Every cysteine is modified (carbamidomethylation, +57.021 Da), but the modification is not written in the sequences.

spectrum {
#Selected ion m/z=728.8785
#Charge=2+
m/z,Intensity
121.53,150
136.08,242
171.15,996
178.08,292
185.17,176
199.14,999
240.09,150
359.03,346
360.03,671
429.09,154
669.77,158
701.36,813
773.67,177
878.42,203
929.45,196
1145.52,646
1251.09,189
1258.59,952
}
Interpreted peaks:
y5+	701.36
y7+ +NN	929.45
y9+ +SE	1145.52
y10+ +L	1258.59
b2+ +VV	199.14
a2+	171.15
imm(Y)	136.08
Best hit: VVLSENNPFFYK
How sure: fairly high
Modifications: none
Molecular formula: C70H101N15O19
Precursor mass error: +1.8 ppm
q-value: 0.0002

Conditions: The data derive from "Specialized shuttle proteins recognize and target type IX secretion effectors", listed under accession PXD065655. The origin of the sample is Flavobacterium johnsoniae. Recorded for this sample: strain: CJ1827 (streptomycin-resistant derivative of ATCC 17061); material: cell lysate; medium: Casitone Yeast Extract (CYE); extract: anti-GFP co-immunoprecipitation after DSSO cross-linking. Proteins were digested with trypsin. The instrument was Q Exactive Plus. The peak lists were processed by MaxQuant, which moves fragments of known charge to their 1+ m/z.